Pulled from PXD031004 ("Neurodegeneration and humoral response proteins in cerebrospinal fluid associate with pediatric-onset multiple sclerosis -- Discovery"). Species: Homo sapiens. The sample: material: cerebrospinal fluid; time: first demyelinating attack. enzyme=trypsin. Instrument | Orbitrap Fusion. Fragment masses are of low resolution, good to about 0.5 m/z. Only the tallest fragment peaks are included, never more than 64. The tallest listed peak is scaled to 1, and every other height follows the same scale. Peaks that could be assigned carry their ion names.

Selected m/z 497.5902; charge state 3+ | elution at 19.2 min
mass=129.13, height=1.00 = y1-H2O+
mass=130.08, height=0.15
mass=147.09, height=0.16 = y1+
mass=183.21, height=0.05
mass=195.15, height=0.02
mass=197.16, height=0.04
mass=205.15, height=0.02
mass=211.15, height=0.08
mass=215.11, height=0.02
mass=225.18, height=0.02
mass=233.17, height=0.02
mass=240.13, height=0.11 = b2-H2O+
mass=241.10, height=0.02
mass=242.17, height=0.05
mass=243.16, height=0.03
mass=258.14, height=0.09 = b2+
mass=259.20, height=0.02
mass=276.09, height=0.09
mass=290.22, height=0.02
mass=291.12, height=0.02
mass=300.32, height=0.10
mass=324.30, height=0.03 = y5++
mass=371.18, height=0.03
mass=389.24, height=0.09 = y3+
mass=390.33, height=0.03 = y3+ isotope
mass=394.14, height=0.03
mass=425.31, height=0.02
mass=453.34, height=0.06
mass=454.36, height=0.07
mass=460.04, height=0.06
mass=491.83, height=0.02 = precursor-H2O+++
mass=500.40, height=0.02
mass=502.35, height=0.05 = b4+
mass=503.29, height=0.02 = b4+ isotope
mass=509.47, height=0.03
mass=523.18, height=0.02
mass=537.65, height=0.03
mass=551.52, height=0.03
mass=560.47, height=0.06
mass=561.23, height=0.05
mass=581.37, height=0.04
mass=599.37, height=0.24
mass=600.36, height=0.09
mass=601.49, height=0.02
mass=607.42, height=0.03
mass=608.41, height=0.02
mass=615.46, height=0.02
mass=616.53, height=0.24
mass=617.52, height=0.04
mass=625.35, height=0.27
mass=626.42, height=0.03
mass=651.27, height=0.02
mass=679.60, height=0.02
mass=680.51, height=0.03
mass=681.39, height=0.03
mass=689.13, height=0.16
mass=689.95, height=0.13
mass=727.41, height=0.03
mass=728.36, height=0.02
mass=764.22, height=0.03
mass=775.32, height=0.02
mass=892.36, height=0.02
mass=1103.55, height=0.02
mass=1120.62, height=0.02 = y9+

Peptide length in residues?
Length: 12 residues.

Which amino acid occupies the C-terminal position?
K, that is, lysine.

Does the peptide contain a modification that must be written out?
Negative.

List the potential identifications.
QEIMTLKEEQNK [0.99]

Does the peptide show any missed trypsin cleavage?
1, C-terminal to K7.

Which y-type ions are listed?
y1, y3, y5 and y9.